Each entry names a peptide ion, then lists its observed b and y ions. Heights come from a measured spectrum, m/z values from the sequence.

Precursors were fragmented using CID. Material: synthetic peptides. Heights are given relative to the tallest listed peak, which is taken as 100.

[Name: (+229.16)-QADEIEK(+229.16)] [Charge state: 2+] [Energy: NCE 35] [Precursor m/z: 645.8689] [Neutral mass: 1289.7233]
# Product m/z  rel_int  Ion
358.229  29  b1
374.226  2  y4^2+
376.276  41  y1
429.266  18  b2
431.740  5  y5^2+
467.258  3  y6^2+
505.318  26  y2
544.293  100  b3
618.402  55  y3
673.335  20  b4
747.445  72  y4
786.419  17  b5
862.472  16  y5
915.462  29  b6
933.509  42  y6
//

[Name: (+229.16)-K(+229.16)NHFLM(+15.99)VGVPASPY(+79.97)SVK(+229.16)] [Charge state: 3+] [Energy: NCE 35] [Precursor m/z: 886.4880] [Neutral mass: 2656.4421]
# Product m/z  rel_int  Ion
376.276  27  y1
403.207  2  y4^2+
419.769  1  b3^2+
451.733  16  y5^2+
475.344  7  y2
493.303  6  b4^2+
495.249  4  y6^2+
530.768  2  y7^2+
549.845  6  b5^2+
562.376  8  y3
579.294  13  y8^2+
587.428  2  b1
623.363  8  b6^2+
628.828  2  y9^2+
657.339  2  y10^2+
672.897  15  b7^2+
701.471  44  b2
706.873  4  y11^2+
750.942  100  b9^2+
799.468  15  b10^2+
805.406  9  y4
834.987  29  b11^2+
836.933  17  y13^2+
838.530  17  b3
878.503  16  b12^2+
902.459  32  y5
910.467  3  y14^2+
927.029  4  b13^2+
985.598  3  b4
989.491  19  y6
1036.018  3  y16^2+
1048.544  1  b14^2+
1060.528  7  y7
1092.060  4  b15^2+
1098.682  5  b5
1141.594  9  b16^2+
1157.581  73  y8
1245.718  3  b6
1256.649  5  y9
1313.670  9  y10
1344.786  3  b7
1412.739  2  y11
1500.876  17  b9
1597.929  3  b10
//

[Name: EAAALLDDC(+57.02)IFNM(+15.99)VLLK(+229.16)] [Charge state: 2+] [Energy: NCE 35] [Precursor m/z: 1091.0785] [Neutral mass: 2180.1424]
# Product m/z  rel_int  Ion
343.161  21  b4
376.276  40  y1
456.245  4  b5
489.360  11  y2
569.329  5  b6
602.444  17  y3
611.875  2  y8^2+
684.356  1  b7
691.891  2  y9^2+
701.512  9  y4
749.404  2  y10^2+
799.383  4  b8
806.917  4  y11^2+
848.548  9  y5
863.459  7  y12^2+
920.002  20  y13^2+
955.520  60  y14^2+
959.414  9  b9
962.591  20  y6
991.039  4  y15^2+
1026.557  100  y16^2+
1072.498  26  b10
1109.659  16  y7
1219.566  4  b11
1222.743  7  y8
1333.609  4  b12
1382.774  9  y9
1480.645  2  b13
1497.801  9  y10
1579.713  7  b14
1612.828  15  y11
1692.797  7  b15
1725.912  4  y12
1805.881  19  b16
1838.996  68  y13
//

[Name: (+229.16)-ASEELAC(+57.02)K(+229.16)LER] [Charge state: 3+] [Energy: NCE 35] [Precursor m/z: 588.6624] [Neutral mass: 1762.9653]
# Product m/z  rel_int  Ion
175.119  12  y1
301.207  6  b1
304.162  3  y2
388.239  6  b2
417.246  3  y3
467.771  3  y5^2+
503.289  6  y6^2+
517.282  21  b3
559.831  57  y7^2+
624.353  36  y8^2+
646.325  62  b4
674.371  26  b8^2+
688.874  6  y9^2+
730.913  39  b9^2+
732.390  26  y10^2+
759.409  23  b5
774.503  3  y4
795.434  100  b10^2+
830.446  8  b6
934.534  3  y5
990.476  2  b7
1005.571  2  y6
//

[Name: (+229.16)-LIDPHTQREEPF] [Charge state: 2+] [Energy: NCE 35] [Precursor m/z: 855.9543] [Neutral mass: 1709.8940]
# Product m/z  rel_int  Ion
343.254  8  b1
456.338  6  b2
570.775  6  y9^2+
571.365  99  b3
595.846  1  b8^2+
660.367  4  b9^2+
677.325  1  y5
724.888  16  b10^2+
773.415  5  b11^2+
805.384  3  y6
906.525  3  b6
1140.543  100  y9
1255.570  3  y10
1368.654  3  y11
1448.770  1  b10
//

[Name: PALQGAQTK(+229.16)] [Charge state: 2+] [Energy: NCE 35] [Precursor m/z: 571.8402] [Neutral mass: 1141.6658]
# Product m/z  rel_int  Ion
169.097  6  b2
282.181  9  b3
367.224  2  y5^2+
376.276  36  y1
410.240  27  b4
431.253  8  y6^2+
467.261  5  b5
477.323  45  y2
487.795  19  y7^2+
523.314  27  y8^2+
538.298  35  b6
605.382  40  y3
666.357  16  b7
676.419  19  y4
733.441  100  y5
767.405  8  b8
861.499  26  y6
974.583  7  y7
1045.620  2  y8
//